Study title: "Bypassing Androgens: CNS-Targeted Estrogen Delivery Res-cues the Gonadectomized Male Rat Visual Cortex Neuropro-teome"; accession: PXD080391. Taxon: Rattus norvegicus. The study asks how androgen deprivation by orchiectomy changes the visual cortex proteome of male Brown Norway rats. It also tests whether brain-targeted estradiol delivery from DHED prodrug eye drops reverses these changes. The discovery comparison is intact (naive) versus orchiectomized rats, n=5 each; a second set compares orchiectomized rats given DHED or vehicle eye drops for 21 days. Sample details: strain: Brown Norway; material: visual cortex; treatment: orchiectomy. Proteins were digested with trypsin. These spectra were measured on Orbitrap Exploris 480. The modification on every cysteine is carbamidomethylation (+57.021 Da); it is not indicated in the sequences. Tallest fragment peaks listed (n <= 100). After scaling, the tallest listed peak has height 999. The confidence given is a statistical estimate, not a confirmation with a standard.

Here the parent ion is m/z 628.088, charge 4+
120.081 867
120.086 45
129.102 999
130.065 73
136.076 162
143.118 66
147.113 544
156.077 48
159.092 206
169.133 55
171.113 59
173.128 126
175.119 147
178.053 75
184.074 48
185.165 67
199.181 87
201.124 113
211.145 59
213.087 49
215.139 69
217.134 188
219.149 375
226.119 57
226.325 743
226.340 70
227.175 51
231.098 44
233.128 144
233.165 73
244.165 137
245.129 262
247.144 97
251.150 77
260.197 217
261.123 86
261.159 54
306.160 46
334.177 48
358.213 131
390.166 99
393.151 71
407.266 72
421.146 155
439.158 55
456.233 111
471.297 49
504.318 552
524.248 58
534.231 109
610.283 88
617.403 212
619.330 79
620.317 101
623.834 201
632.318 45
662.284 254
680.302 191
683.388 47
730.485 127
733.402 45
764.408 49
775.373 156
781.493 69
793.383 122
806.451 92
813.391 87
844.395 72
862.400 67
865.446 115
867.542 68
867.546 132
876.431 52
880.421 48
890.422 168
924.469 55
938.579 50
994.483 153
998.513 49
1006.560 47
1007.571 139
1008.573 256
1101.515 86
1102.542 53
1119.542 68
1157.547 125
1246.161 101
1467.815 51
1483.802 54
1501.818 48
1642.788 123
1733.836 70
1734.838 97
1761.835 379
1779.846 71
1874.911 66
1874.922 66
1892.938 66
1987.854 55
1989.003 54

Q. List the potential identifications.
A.
1) EGDHLQISKEWFTAHIIPFLK	confident, 99%

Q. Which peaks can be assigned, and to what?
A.
ion	m/z
F immonium	120.081
y_1-H2O	129.102
y_1	147.113
W immonium	159.092
int. IS-CO	173.128
int. II-CO	199.181
int. IS	201.124
int. IP	211.145
int. PF-CO	217.134
int. II	227.175
int. FL-CO	233.165
int. PF	245.129
int. HL	251.150
y_2	260.197
int. FL	261.159
int. IPF	358.213
y_3	407.266
b_4-H2O	421.146
b_4	439.158
int. IIPF	471.297
y_4	504.318
b_5-H2O	534.231
y_5	617.403
p-NH3^4	623.834
b_6-H2O	662.284
b_6	680.302
y_6	730.485
b_7-H2O	775.373
b_7	793.383
y_13-H2O^2	806.451
b_14-NH3^2	813.391
b_8-H2O	862.400
y_7	867.546
b_8	880.421
b_15^2	890.422
y_8	938.579
b_10-H2O	1119.542
y_12-H2O	1483.802
y_12	1501.818
b_14	1642.788
b_15-H2O	1761.835
b_15	1779.846
b_16-H2O	1874.922
b_16	1892.938
b_17-NH3	1989.003

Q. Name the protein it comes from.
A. Palmitoyl-protein thioesterase 1 (Ppt1, P45479), residues 286 to 306.

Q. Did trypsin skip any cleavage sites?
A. Number missed: 1, directly after K9.

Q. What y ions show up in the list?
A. y1, y2, y3, y4, y5, y6, y7, y8 and y12.